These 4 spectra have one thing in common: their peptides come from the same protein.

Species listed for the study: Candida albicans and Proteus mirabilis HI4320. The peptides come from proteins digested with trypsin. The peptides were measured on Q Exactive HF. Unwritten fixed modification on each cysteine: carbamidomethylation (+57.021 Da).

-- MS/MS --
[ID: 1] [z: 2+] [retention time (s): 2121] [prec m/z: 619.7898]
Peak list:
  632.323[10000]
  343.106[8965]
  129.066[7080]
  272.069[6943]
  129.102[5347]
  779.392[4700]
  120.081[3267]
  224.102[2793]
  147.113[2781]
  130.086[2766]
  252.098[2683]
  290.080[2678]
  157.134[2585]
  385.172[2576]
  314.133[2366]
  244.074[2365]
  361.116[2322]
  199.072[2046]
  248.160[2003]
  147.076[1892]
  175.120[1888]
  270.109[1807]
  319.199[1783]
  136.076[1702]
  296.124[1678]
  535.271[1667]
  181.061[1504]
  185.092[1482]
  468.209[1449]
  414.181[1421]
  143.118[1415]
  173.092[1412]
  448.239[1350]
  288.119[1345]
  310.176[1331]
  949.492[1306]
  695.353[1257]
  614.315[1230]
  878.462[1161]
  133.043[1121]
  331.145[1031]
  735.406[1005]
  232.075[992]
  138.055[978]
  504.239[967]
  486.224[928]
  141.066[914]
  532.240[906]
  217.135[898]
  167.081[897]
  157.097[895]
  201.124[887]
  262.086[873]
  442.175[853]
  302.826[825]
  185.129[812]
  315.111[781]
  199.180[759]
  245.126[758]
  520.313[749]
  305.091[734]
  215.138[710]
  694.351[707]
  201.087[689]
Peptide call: ECAVFPSEATK
Chance of being right: 99%
Runners-up: none in contention
Explained peaks: 120.081 -> imm F; 129.102 -> y1-H2O; 130.086 -> y1-NH3; 133.043 -> imm C(cam); 147.113 -> y1; 157.097 -> PS-CO internal; 167.081 -> PS-H2O internal; 173.092 -> AT internal; 185.092 -> PS internal; 201.087 -> EA internal; 217.135 -> FP-CO internal; 232.075 -> CA internal; 245.126 -> FP internal; 248.160 -> y2; 262.086 -> a2; 270.109 -> SEA-H2O internal; 272.069 -> b2-H2O; 288.119 -> SEA internal; 290.080 -> b2; 296.124 -> PSE-H2O internal; 314.133 -> PSE internal; 319.199 -> y3; 331.145 -> CAV internal; 343.106 -> b3-H2O; 361.116 -> b3; 385.172 -> PSEA internal; 442.175 -> b4-H2O; 448.239 -> y4; 535.271 -> y5; 614.315 -> y6-H2O; 632.323 -> y6; 779.392 -> y7; 878.462 -> y8; 949.492 -> y9

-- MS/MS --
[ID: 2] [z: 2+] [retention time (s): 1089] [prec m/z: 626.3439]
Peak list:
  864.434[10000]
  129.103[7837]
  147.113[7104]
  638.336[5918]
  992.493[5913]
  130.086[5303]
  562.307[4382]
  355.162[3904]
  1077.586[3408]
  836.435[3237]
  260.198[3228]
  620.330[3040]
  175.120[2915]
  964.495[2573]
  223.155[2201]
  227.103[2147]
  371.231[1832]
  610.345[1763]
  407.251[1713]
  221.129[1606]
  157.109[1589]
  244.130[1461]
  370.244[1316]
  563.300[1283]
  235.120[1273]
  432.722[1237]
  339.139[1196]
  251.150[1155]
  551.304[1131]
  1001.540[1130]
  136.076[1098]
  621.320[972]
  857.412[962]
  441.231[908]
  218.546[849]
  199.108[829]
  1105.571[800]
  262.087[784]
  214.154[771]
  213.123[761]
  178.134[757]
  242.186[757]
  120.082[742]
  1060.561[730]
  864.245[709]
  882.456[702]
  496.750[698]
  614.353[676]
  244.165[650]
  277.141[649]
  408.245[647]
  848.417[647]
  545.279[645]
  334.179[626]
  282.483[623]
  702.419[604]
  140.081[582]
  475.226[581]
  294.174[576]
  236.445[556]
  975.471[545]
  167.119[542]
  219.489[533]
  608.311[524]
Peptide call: RHIGSSPEQIK
Chance of being right: 99%
Runners-up: none in contention
Explained peaks: 129.103 -> y1-H2O; 130.086 -> y1-NH3; 147.113 -> y1; 199.108 -> PE-CO internal; 223.155 -> HI-CO internal; 227.103 -> PE internal; 242.186 -> y2-H2O; 251.150 -> HI internal; 260.198 -> y2; 277.141 -> b2-NH3; 355.162 -> PEQ internal; 370.244 -> y3-H2O; 371.231 -> y3-NH3; 407.251 -> b3; 432.722 -> b8++; 496.750 -> b9++; 551.304 -> b5; 610.345 -> a6; 614.353 -> y5; 620.330 -> b6-H2O; 621.320 -> b6-NH3; 638.336 -> b6; 836.435 -> a8; 864.434 -> b8; 964.495 -> a9; 975.471 -> b9-NH3; 992.493 -> b9; 1077.586 -> a10; 1105.571 -> b10

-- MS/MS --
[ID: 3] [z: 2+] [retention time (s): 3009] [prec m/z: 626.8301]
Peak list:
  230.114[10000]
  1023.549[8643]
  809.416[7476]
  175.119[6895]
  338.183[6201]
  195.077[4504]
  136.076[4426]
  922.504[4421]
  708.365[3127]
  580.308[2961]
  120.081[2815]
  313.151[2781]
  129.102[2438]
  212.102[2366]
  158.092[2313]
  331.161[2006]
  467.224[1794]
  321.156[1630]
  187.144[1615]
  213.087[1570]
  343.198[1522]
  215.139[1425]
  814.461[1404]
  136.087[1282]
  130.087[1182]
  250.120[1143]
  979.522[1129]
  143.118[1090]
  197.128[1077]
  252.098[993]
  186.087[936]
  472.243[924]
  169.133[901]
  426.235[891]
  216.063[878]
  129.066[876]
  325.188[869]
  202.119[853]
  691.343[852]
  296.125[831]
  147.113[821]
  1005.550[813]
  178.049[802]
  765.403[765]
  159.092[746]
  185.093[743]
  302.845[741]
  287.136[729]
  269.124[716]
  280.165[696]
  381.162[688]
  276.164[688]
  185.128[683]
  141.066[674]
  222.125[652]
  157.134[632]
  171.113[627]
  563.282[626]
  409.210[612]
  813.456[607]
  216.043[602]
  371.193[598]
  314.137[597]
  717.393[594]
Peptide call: TQTLTQLEYR
Chance of being right: 99%
Runners-up: none in contention
Explained peaks: 136.076 -> imm Y; 158.092 -> y1-NH3; 175.119 -> y1; 187.144 -> TL-CO internal; 197.128 -> TL-H2O internal; 202.119 -> a2; 212.102 -> b2-H2O; 213.087 -> b2-NH3; 215.139 -> TL internal; 230.114 -> b2; 313.151 -> b3-H2O; 314.137 -> b3-NH3; 321.156 -> y2-NH3; 325.188 -> QTL-H2O internal; 331.161 -> b3; 338.183 -> y2; 343.198 -> QTL internal; 371.193 -> QLE internal; 426.235 -> b4-H2O; 467.224 -> y3; 472.243 -> TQLE internal; 563.282 -> y4-NH3; 580.308 -> y4; 691.343 -> y5-NH3; 708.365 -> y5; 809.416 -> y6; 922.504 -> y7; 1005.550 -> y8-H2O; 1023.549 -> y8

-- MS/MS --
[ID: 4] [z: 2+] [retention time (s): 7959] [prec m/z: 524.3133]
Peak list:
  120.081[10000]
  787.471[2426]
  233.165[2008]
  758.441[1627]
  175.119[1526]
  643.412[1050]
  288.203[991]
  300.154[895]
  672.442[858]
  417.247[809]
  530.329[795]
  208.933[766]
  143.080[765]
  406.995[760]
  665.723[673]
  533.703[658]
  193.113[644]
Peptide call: FIDALLSIR
Chance of being right: 99%
Runners-up: none in contention
Explained peaks: 120.081 -> imm F; 175.119 -> y1; 233.165 -> a2; 288.203 -> y2; 300.154 -> IDA internal; 672.442 -> y6; 787.471 -> y7
Probably mixed in: AAFDLLELR (2+, m/z 524.30): 143.080 -> b2; 417.247 -> y3; 530.329 -> y4; 643.412 -> y5; 758.441 -> y6

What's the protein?
Glycine dehydrogenase (decarboxylating) (gcvP, B4F0N7, Proteus mirabilis).

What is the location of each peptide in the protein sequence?
TQTLTQLEYR (2-11), RHIGSSPEQIK (17-27), FIDALLSIR (870-878), ECAVFPSEATK (917-927).

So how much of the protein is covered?
4%, that is 41 of 958 residues.